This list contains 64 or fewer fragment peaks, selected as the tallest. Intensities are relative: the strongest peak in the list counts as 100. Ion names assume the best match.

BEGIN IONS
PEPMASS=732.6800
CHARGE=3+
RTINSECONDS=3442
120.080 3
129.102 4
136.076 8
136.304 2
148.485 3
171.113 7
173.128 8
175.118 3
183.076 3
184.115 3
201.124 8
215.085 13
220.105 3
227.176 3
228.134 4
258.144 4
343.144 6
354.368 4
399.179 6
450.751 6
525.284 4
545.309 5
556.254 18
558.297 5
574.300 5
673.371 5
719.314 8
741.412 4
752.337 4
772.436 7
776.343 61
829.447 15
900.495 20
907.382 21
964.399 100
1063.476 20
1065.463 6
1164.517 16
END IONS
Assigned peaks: Imm-F 120.080 | Imm-Y 136.076 | b2 171.113 | int(TV-CO) 173.128 | y1 175.118 | int(TV) 201.124 | int(VGA) 228.134 | int(TVG) 258.144 | y4 556.254 | b6 574.300 | b7 673.371 | y5 719.314 | b8 772.436 | y6 776.343 | b9 829.447 | b10 900.495 | y7 907.382 | y8 964.399 | y9 1063.476 | y10 1164.517
Leading candidate: VAAQGFVVGAMTVGMGYSMYR isolated at M+1 - fairly high
Intensity explained: 80%
Protein's organism: Homo sapiens
Measured neutral mass: 2195.018 Da (M+1 peak)
Order not shown by the fragments: V1-A2, A3-F6, S18-Y20

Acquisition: Species: Homo sapiens. Proteins were cut into peptides with trypsin. Fragmentation technique: HCD.